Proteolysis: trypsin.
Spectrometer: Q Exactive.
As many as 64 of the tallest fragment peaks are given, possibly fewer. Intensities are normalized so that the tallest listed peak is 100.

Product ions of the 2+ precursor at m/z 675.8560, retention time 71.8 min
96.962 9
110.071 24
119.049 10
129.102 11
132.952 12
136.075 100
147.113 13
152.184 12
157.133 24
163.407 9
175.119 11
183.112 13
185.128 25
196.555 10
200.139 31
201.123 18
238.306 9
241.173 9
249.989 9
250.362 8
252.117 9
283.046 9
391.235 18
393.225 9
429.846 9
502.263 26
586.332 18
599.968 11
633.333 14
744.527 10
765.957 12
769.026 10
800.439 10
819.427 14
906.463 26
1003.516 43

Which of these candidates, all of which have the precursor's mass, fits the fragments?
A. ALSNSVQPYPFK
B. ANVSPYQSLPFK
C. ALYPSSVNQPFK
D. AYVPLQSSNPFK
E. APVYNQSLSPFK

Final answer: C, ALYPSSVNQPFK. Matched b and y ion counts: 3 for A, 2 for B, 8 for C, 2 for D and 2 for E.

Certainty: 0.99
Marked peaks: 147.113 [y1], 391.235 [y3], 633.333 [y5], 819.427 [y7], 906.463 [y8], 1003.516 [y9], 502.263 [y9++], 185.128 [b2], 129.102 [y1-H2O], 157.133 [a2], 136.075 [imm Y]